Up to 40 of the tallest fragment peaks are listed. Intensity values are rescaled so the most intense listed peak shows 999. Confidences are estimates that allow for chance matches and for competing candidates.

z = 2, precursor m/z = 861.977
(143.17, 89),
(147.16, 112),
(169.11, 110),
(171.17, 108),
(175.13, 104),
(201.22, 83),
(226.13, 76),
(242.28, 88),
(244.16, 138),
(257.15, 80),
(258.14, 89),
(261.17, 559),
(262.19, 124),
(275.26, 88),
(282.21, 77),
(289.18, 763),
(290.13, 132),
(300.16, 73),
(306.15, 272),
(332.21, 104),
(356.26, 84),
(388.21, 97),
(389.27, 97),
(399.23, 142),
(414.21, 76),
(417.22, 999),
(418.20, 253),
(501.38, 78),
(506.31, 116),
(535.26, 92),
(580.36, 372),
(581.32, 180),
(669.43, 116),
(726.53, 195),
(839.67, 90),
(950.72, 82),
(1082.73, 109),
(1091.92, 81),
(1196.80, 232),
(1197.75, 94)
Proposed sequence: AVENINNT(+27.99)LGPALLQK (0.85)
PTMs: formylation on T8; Elemental formula: C75H127N21O25; Explained intensity: 26%; From protein: Beta-enolase (ENO3, P13929); Protein positions: 65-80; Residues whose order the peaks leave open: A1-V2, N7-T8, P11-A12
Ions assigned: y1 (147.16); y2 (275.26); y3 (388.21); y4 (501.38); y6 (669.43); y7 (726.53); y8 (839.67); y10 (1082.73); y11 (1196.80); b2 (171.17); b3 (300.16); b4 (414.21); y2-H2O (257.15); y2-NH3 (258.14); b3-H2O (282.21); a2 (143.17); y11 iso1 (1197.75)

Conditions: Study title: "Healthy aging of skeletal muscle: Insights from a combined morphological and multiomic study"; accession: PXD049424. Species: Homo sapiens. The sample: material: skeletal muscle biopsy; clinical group: healthy (no neuromuscular disorder); extract: whole tissue protein lysate, tryptic digest. Proteins were cut into peptides with trypsin. Instrument = Orbitrap Fusion Lumos; fragmentation = HCD. Fragment m/z values are accurate only to about 0.5.